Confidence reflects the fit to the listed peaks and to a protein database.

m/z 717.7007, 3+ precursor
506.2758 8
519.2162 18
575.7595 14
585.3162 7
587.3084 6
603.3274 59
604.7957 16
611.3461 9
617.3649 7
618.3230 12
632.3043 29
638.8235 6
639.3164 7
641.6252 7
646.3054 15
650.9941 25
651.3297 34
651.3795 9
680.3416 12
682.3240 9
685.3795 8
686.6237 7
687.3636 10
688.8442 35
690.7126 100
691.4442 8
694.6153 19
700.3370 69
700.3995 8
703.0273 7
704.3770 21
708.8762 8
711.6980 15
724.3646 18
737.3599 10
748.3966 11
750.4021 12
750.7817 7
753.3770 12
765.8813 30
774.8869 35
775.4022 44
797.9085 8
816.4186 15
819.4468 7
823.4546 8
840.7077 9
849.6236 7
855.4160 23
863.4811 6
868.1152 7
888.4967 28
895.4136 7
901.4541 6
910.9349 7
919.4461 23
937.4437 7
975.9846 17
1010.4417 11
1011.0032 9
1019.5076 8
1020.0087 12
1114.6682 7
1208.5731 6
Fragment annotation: 506.28 [y4], 603.33 [y5], 704.38 [y6], 888.50 [y8], 1114.67 [y10], 797.91 [y14(2+)], 855.42 [y15(2+)], 919.45 [y16(2+)], 975.98 [y17(2+)], 650.99 [y17(3+)], 1019.51 [y18(2+)], 585.32 [y5-H2O], 910.93 [y16-NH3(2+)], 1011.00 [y18-NH3(2+)], 711.70 [precursor-H2O(3+)], 651.33 [y17(3+) isotope], 1020.01 [y18(2+) isotope]
Candidate: LSIQDNNVDLILATPPFSR + a calcium ion in place of two protons (+37.947 Da) (site open) (90%)
Observed mass: 2150.080 Da

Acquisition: The biological material was derived from Mus musculus. The sample was digested using trypsin. Spectra were acquired by CID fragmentation; the instrument was Orbitrap Fusion Lumos.